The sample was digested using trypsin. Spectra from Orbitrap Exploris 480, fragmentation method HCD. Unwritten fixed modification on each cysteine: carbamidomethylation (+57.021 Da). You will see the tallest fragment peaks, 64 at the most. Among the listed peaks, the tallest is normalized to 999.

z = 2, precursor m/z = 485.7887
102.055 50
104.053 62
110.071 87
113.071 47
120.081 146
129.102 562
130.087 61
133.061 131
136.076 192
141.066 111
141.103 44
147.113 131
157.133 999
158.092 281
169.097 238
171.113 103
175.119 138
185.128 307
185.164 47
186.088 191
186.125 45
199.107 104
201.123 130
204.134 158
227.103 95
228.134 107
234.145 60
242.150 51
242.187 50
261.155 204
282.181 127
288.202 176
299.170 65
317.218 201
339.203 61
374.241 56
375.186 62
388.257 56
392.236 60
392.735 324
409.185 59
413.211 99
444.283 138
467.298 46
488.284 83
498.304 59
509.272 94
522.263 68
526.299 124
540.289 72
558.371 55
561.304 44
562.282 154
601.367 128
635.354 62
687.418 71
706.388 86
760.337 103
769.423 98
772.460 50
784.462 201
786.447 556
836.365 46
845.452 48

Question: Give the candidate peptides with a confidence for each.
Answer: {"ALGQLNIKN": "secure"}

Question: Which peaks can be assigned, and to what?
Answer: 133.061 [y1]; 157.133 [a2]; 185.128 [b2]; 242.150 [b3]; 261.155 [y2]; 299.170 [internal LGQ]; 374.241 [y3]; 488.284 [y4]; 601.367 [y5]; 769.423 [y7-NH3]; 786.447 [y7]
Probably mixed in: EAHAIIAIPEDNKHDLR, charge 4, m/z 486.26; its peaks: 175.119 [y1]; 288.202 [y2]; 409.185 [b4]; 540.289 [y4]; 635.354 [b6]; 706.388 [b7]